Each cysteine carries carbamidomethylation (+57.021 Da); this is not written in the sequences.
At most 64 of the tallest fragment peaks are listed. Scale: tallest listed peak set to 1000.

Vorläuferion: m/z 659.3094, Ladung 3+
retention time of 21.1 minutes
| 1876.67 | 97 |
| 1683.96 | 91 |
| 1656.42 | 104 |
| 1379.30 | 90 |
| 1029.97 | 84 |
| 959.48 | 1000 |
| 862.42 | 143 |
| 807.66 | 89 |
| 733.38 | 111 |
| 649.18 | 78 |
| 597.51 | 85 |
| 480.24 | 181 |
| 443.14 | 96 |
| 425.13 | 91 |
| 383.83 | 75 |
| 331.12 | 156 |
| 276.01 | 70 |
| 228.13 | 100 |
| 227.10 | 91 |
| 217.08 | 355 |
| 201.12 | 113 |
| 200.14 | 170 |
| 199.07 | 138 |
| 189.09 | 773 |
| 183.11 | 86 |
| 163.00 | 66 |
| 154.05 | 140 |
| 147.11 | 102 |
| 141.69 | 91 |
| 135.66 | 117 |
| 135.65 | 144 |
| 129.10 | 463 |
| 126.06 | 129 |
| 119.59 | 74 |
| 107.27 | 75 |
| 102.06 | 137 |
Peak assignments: y1 +K = 147.11, y7 = 733.38, y8 +E = 862.42, y9 +P = 959.48, y9(2+) = 480.24, b2 +SE = 217.08, b3 +N = 331.12, y1-H2O = 129.10, b2-H2O = 199.07, a2 = 189.09, NL-CO internal = 200.14, PE internal = 227.10, NL internal = 228.13, immonium E = 102.06
Sequence: SENLEDDTLPEGKQESGK
How sure: fairly high, 90%
Close rivals: none close
Matched intensity: 65%

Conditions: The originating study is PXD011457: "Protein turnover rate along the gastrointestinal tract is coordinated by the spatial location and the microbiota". Sampled organism(s): Mus musculus. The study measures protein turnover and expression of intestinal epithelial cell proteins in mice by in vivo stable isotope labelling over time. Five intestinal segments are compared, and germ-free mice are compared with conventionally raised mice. Conditions of this sample: fraction: SAX fraction pH 3. Proteins were cut into peptides with trypsin. Tandem mass spectra were obtained by HCD.